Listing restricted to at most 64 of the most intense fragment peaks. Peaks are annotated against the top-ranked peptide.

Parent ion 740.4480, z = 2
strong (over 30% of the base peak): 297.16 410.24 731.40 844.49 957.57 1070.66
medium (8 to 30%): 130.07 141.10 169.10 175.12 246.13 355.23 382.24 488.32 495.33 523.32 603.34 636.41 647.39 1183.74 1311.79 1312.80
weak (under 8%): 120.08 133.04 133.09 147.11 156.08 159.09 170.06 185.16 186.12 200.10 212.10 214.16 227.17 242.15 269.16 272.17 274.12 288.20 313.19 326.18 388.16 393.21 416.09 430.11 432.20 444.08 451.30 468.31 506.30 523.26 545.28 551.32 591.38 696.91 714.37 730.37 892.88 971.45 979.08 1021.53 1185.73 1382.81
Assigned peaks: {"y1 +R": 175.12, "y2 +L": 288.20, "y4 +SL": 488.32, "y5 +D": 603.34, "y6 +Q": 731.40, "y7 +L": 844.49, "y8 +L": 957.57, "y9 +L": 1070.66, "y10 +L": 1183.74, "y11 +Q": 1311.79, "b2 +PA": 169.10, "b3 +Q": 297.16, "b4 +L": 410.24, "b5 +L": 523.32, "b6 +L": 636.41, "y6-NH3": 714.37, "y11-H2O^2": 647.39, "b4-NH3": 393.21, "b5-NH3": 506.30, "a2": 141.10, "a3": 269.16, "a4": 382.24, "a5": 495.33, "int(AQ)": 200.10, "int(QL-CO)": 214.16, "int(LL)": 227.17, "int(QL)": 242.15, "int(AQL)": 313.19, "int(QLL)": 355.23, "int(QLLL)": 468.31}
Call: PAQLLLLQDSLLR
ID confidence: 99%
Could also be: none found
Mods: none
Formula: C67H118N18O19
Calculated monoisotopic mass: 1478.8821 Da
Explained intensity: 82%
Bonds covered: 10 of 12
Protein: Calcineurin-binding protein cabin-1 (CABIN1, Q9Y6J0)
Protein positions: 737-749
Protein's organism: Homo sapiens

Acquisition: Organism(s): Homo sapiens. Recorded for this sample: strain: K562; treatment: none (nuclear proteome); extract: nuclear extract, FASP digest; method: label-free, SAX fractionation; fraction: SAX pH 6. Digestion: trypsin. Fragmented using HCD.